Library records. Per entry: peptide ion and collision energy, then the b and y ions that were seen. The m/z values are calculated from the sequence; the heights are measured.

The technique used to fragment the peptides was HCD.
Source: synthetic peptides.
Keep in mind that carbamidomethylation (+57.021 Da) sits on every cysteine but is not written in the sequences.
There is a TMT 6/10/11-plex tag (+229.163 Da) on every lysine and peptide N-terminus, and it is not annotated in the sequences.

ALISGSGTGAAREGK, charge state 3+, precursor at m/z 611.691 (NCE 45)
301.207 999 b1
359.724 20 y4++
376.276 150 y1
395.243 20 y5++
414.291 889 b2
430.761 20 y6++
433.297 470 y2
459.272 50 y7++
527.375 460 b3
538.307 20 y9++
562.340 370 y3
581.823 30 y10++
610.333 50 y11++
614.407 190 b4
636.367 30 b12++
653.849 150 y12++
671.429 200 b5
710.391 130 y13++
758.461 140 b6
766.933 110 y14++
789.478 10 y5
815.482 150 b7
860.515 20 y6
916.530 50 b8
917.537 60 y7
973.552 90 b9
1018.584 30 y8
1044.589 40 b10
1075.606 60 y9
1115.626 30 b11
1162.638 40 y10
1219.659 110 y11
1306.691 300 y12
1419.775 60 y13
1532.859 10 y14

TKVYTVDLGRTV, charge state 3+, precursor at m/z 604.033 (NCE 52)
118.086 80 y1
219.134 320 y2
331.218 410 b1
344.742 400 b2++
375.235 100 y3
394.276 430 b3++
432.257 120 y4
475.807 500 b4++
526.331 340 b5++
545.341 999 y5
575.865 80 b6++
633.379 300 b7++
660.367 110 y6
688.476 80 b2
787.544 50 b3
796.482 50 b10++
860.484 80 y8
1023.547 80 y9
1122.615 40 y10

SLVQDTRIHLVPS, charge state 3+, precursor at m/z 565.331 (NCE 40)
203.103 999 y2
302.171 20 y3
317.202 70 b1
430.286 100 b2
515.298 180 b7++
529.355 80 b3
571.840 110 b8++
640.370 729 b9++
657.413 40 b4
696.912 240 b10++
746.446 40 b11++
772.440 290 b5
873.488 10 b6

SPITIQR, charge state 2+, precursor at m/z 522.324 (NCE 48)
175.119 999 y1
303.178 80 y2
317.202 579 b1
414.255 50 b2
416.262 150 y3
517.309 80 y4
527.339 400 b3
628.387 579 b4
630.393 70 y5
727.446 120 y6
741.471 20 b5

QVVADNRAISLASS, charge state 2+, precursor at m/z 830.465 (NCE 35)
193.082 60 y2
358.229 739 b1
457.297 480 b2
506.790 170 b7++
542.309 110 b8++
556.366 290 b3
598.851 90 b9++
627.403 180 b4
642.367 170 b10++
698.909 280 b11++
734.428 380 b12++
742.430 899 b5
777.944 200 b13++
804.457 50 y8
856.473 80 b6
918.500 999 y9
1033.527 50 y10
1104.564 160 y11
1203.633 190 y12
1302.701 210 y13

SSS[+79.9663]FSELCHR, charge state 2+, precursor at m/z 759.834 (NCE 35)
175.119 999 y1
312.178 240 y2
317.202 290 b1
404.234 200 b2
472.209 120 y3
585.293 440 y4
714.335 180 y5
801.367 90 y6
948.436 230 y7

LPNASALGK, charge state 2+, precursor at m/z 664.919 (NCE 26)
343.254 899 b1
376.276 40 y1
433.297 140 y2
493.795 180 y8++
546.381 90 y3
554.350 20 b3
617.418 70 y4
625.387 50 b4
704.450 110 y5
712.419 40 b5
775.488 50 y6
783.456 40 b6
889.530 30 y7
896.540 50 b7
953.562 20 b8
986.583 999 y8

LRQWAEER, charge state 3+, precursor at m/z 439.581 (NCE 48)
175.119 999 y1
250.181 210 b2++
304.162 629 y2
314.211 60 b3++
343.254 350 b1
407.250 50 b4++
433.204 130 y3
442.769 10 b5++
499.355 230 b2
504.241 250 y4
690.321 90 y5
813.493 20 b4
818.379 40 y6

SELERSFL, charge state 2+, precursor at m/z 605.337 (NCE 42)
132.102 130 y1
279.170 200 y2
317.202 250 b1
422.740 529 b5++
446.245 999 b2
447.240 130 y7++
466.256 150 b6++
522.303 270 y4
539.790 100 b7++
559.329 849 b3
651.346 150 y5
688.371 559 b4
764.430 190 y6
893.473 80 y7

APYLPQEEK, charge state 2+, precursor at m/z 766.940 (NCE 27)
301.207 999 b1
376.276 130 y1
398.260 30 b2
430.240 60 y5++
486.782 30 y6++
505.318 90 y2
561.323 120 b3
616.840 230 y8++
634.361 40 y3
674.407 460 b4
762.419 20 y4
859.472 669 y5
899.519 20 b6
972.556 50 y6
1028.561 40 b7
1135.620 20 y7
1157.604 40 b8
1232.672 430 y8

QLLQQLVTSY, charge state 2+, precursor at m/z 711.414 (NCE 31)
182.081 160 y1
269.113 220 y2
358.229 70 b1
370.161 100 y3
471.313 220 b2
584.397 529 b3
712.456 579 b4
840.514 999 b5
953.598 649 b6
1052.667 380 b7
1153.714 60 b8

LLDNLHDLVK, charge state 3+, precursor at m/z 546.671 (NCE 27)
376.276 363 y1
420.761 409 y5++
468.279 363 b6++
475.344 500 y2
525.793 999 b7++
534.324 136 y7++
571.365 227 b3
582.335 409 b8++
588.428 409 y3
631.869 136 b9++
685.408 318 b4
703.455 772 y4
798.492 636 b5
840.514 91 y5

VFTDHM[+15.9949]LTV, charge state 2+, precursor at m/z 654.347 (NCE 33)
110.071 110 imm. H
219.134 40 y2
329.239 20 b1
415.224 749 b5++
479.253 10 y4
488.742 999 b6++
545.284 250 b7++
577.355 20 b3
595.807 90 b8++
616.312 10 y5
692.382 290 b4
829.441 110 b5
976.476 10 b6